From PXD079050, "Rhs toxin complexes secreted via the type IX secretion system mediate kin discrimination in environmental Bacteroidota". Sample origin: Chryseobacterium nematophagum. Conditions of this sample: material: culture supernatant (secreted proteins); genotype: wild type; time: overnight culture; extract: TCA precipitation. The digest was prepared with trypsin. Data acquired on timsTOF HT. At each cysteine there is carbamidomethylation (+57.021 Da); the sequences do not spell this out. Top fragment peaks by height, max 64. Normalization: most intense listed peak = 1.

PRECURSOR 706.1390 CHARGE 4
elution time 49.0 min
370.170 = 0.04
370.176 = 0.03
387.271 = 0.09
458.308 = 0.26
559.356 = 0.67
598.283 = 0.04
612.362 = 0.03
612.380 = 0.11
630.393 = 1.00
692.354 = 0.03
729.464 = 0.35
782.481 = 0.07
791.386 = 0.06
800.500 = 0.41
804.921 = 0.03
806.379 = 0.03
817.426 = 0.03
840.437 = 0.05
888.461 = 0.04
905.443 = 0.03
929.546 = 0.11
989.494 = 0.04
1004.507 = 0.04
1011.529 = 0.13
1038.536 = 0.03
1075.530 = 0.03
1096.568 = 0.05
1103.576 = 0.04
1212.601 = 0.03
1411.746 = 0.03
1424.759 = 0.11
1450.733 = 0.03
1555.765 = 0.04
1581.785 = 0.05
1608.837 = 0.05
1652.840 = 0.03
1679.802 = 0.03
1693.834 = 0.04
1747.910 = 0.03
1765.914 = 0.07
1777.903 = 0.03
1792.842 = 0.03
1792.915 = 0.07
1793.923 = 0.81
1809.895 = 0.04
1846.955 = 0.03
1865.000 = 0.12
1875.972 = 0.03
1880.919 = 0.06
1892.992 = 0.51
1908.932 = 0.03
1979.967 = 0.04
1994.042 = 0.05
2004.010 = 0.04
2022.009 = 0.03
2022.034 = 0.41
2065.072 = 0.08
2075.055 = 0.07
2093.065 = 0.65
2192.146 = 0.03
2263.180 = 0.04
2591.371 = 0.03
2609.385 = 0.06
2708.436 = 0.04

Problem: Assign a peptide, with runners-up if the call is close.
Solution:
  IVGETGGKDFVIAHPSANVEAVATALVR [confident]

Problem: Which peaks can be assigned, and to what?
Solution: y3 (387.271), y4 (458.308), y5 (559.356), y6 (630.393), y7 (729.464), y8 (800.500), y9 (929.546), y26 (2609.385), y27 (2708.436), b10 (1004.507), b11 (1103.576), b14 (1424.759), b16 (1608.837), b16^2+ (804.921), b17^2+ (840.437), b18 (1793.923), b19 (1892.992), b20 (2022.034), b20^2+ (1011.529), b21 (2093.065), b22 (2192.146), b22^2+ (1096.568), b23 (2263.180), y6-H2O (612.380), y8-H2O (782.481), y26-H2O (2591.371), b18-H2O^2+ (888.461), b19-NH3 (1875.972), b20-H2O (2004.010), b21-H2O (2075.055), b21-NH3^2+ (1038.536), a19 (1865.000), a20 (1994.042), a21 (2065.072), int(PSAN) (370.170), int(PSANVE) (598.283)

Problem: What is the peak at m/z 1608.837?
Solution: Assignment for m/z 1608.837: b16, i.e. the first 16 residues (IVGETGGKDFVIAHPS), charge 1+.

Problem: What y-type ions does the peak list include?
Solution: y3, y4, y5, y6, y7, y8, y9, y26 and y27.

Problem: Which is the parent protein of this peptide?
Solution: L-glutamate gamma-semialdehyde dehydrogenase (pruA, A0A3M7TFQ5), residues 290 to 317.

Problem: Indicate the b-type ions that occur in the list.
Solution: b10, b11, b14, b16, b17, b18, b19, b20, b21, b22 and b23.